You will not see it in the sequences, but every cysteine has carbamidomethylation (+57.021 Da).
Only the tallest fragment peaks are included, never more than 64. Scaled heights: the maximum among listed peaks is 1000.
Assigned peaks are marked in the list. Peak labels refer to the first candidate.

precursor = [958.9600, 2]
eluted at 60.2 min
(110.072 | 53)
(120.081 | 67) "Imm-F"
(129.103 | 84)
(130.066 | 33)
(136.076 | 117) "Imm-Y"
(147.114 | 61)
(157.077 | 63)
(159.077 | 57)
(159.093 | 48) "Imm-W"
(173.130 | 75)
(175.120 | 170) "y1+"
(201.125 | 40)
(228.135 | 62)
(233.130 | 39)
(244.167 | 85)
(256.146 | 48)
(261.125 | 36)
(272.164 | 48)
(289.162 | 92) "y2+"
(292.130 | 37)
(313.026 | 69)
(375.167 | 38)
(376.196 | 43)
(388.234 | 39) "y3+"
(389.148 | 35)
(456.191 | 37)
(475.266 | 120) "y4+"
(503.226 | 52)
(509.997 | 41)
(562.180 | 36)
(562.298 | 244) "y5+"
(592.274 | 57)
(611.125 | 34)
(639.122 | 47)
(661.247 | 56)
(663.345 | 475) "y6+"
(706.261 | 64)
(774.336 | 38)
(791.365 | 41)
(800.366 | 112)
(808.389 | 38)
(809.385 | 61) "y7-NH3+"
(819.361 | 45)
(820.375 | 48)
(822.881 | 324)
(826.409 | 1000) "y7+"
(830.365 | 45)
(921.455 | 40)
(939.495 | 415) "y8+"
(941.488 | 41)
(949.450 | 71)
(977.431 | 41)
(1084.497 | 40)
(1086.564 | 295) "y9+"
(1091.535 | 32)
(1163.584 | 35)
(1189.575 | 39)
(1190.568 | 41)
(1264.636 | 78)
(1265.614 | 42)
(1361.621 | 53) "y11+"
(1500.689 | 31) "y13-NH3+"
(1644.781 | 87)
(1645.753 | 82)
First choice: (+43.01)-GLWVGDCFIYTSSVNR, confident
Mods: carbamylation on the N-terminus; Molecular formula: C85H125N23O26S; Cleavages seen: 10 of 15; From protein: Coatomer subunit beta' (COPB2, P35606); Species: Homo sapiens; Measured neutral mass: 1915.905 Da; Order not fixed by the main ion series: G1-G5, D6-C7

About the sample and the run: Organism of origin: Homo sapiens. Frag. method: HCD.